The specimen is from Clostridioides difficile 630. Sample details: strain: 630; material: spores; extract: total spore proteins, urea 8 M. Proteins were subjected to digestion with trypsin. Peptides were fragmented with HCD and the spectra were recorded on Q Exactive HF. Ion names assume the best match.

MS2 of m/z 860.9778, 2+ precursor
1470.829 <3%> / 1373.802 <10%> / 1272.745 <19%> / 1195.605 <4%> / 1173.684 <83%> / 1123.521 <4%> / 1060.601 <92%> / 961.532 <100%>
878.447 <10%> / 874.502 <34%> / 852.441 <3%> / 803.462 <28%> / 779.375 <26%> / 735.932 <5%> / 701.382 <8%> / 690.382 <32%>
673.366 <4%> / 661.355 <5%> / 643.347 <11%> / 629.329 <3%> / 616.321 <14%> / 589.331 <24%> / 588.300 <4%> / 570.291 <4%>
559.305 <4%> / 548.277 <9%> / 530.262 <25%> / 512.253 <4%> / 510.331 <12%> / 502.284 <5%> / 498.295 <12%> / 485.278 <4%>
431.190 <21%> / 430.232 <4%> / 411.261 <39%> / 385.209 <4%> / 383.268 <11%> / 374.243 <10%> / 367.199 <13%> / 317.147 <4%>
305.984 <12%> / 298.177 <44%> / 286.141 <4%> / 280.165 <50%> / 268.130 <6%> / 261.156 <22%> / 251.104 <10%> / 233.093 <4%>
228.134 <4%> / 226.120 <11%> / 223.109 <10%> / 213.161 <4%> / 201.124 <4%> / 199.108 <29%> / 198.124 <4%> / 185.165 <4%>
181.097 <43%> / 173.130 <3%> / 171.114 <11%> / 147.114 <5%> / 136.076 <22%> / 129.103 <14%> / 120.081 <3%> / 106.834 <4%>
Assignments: y1 +K at 147.114, y2 +N at 261.156, y3 +I at 374.243, y5 +SQ at 589.331, y6 +T at 690.382, y7 +I at 803.462, y8 +A at 874.502, y9 +S at 961.532, y10 +V at 1060.601, y11 +I at 1173.684, y12 +V at 1272.745, y13 +T at 1373.802, y14(2+) +P at 735.932, b2 +YS at 251.104, b5 +PTV at 548.277, b6 +I at 661.355, y1-H2O at 129.103, y4-NH3 at 485.278, b2-H2O at 233.093, b4-H2O at 431.190, b5-H2O at 530.262, b6-H2O at 643.347, a2 at 223.109, int. PT-CO at 171.114, int. TV-CO at 173.130, int. PT-H2O at 181.097, int. VI-CO at 185.165, int. PT at 199.108, int. TV at 201.124, int. VI at 213.161, int. IN at 228.134, int. SPT-H2O at 268.130, int. PTV-H2O at 280.165, int. SPT at 286.141, int. PTV at 298.177, int. TSQ at 317.147, int. SPTV at 385.209, int. PTVI at 411.261, int. ITSQ at 430.232, int. PTVIV at 510.331, Imm-Y at 136.076
Match: YSPTVIVSAITSQINK
Conf.: 0.99
PTMs: none
Calculated mass: 1719.9407 Da
Share of listed intensity explained: 84%
Neutral mass: 1719.941 Da